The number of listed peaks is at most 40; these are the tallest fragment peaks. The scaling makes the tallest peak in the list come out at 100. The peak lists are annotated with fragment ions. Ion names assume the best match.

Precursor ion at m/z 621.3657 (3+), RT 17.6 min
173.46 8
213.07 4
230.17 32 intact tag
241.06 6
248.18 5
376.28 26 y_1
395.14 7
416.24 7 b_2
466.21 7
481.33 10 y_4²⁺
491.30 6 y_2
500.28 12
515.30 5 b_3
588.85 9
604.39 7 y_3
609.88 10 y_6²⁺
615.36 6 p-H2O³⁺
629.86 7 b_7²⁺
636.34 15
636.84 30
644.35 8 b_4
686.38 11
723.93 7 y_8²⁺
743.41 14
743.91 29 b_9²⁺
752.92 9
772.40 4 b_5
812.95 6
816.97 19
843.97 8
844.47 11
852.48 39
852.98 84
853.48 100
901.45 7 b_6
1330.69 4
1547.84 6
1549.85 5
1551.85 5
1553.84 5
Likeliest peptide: (+229.16)-GEVEQEK(+229.16)LDK(+229.16)
Estimated confidence: very high, 99%
Mods: a TMT 6/10/11-plex tag on the N-terminus, a TMT 6/10/11-plex tag on K7 and a TMT 6/10/11-plex tag on K10 | Molecular formula: C73[13C]12H143N16[15N]3O26 | Calculated monoisotopic mass: 1861.0765 Da | Error: -0.7 ppm | Share of listed intensity explained: 28% | Cleavages seen: 8 of 9 | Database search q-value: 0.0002 | From protein: Plasma membrane calcium-transporting ATPase 4 (ATP2B4, P23634) | Residues: 736-745 | Order not fixed by the main ion series: G1-E2

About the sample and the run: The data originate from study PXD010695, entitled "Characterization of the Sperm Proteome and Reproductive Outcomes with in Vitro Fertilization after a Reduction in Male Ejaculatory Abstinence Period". The biological source of the sample is Homo sapiens. Sample details: material: sperm from semen; clinical group: normal. The sample was digested using trypsin. The measurements used Orbitrap Fusion as the mass spectrometer and HCD for fragmentation.